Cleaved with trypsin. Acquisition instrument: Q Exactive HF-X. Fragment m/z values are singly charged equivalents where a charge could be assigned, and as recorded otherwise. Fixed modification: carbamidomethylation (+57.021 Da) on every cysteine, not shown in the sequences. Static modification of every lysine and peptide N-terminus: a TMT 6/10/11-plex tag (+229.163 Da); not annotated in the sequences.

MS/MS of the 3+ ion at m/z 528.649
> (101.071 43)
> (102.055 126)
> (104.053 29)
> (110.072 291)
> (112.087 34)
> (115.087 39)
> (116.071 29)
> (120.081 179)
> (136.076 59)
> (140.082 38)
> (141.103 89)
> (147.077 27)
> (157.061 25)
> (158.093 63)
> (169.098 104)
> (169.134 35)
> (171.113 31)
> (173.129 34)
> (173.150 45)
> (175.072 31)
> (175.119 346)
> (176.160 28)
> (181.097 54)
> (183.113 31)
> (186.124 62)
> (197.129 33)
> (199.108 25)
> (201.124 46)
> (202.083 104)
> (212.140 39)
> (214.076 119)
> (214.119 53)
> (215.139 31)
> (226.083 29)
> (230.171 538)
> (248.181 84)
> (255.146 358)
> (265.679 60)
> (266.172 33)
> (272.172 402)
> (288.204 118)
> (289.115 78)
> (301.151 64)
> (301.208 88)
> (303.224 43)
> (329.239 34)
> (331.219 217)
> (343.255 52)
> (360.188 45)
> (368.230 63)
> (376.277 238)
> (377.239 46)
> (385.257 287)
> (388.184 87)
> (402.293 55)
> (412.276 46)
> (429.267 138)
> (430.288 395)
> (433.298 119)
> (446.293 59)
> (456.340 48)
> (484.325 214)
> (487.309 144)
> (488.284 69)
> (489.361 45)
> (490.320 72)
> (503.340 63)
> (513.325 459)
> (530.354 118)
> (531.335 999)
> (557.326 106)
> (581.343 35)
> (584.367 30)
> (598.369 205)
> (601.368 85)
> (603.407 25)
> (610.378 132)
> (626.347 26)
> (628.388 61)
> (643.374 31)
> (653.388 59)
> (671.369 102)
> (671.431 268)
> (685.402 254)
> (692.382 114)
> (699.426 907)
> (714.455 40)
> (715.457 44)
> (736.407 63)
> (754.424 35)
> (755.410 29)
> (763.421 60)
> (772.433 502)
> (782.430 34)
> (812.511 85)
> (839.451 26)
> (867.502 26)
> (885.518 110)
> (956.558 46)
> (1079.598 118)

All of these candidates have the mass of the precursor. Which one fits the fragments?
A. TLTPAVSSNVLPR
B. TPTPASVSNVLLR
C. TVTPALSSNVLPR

C. How many b and y ions match? 9 for A, 3 for B and 15 for C.

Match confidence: secure, 99%
Ions assigned: [(175.119, "y1 +R"), (272.172, "y2 +P"), (385.257, "y3 +L"), (484.325, "y4 +V"), (598.369, "y5 +N"), (685.402, "y6 +S"), (772.433, "y7 +S"), (885.518, "y8 +L"), (956.558, "y9 +A"), (331.219, "b1 +T"), (430.288, "b2 +V"), (531.335, "b3 +T"), (628.388, "b4 +P"), (699.426, "b5 +A"), (812.511, "b6 +L"), (158.093, "y1-NH3"), (255.146, "y2-NH3"), (368.230, "y3-NH3"), (581.343, "y5-NH3"), (754.424, "y7-H2O"), (755.410, "y7-NH3"), (867.502, "y8-H2O"), (412.276, "b2-H2O"), (513.325, "b3-H2O"), (610.378, "b4-H2O"), (303.224, "a1"), (402.293, "a2"), (503.340, "a3"), (671.431, "a5"), (141.103, "internal PA-CO"), (147.077, "internal SS-CO"), (157.061, "internal SS-H2O"), (169.098, "internal PA"), (171.113, "internal TP-CO"), (173.129, "internal VT-CO"), (175.072, "internal SS"), (181.097, "internal TP-H2O"), (183.113, "internal VT-H2O"), (186.124, "internal NV-CO"), (199.108, "internal TP"), (201.124, "internal VT"), (202.083, "internal SN"), (214.119, "internal NV"), (289.115, "internal SSN"), (301.151, "internal SNV"), (388.184, "internal SSNV"), (112.087, "immonium R-NH3"), (230.171, "whole tag")]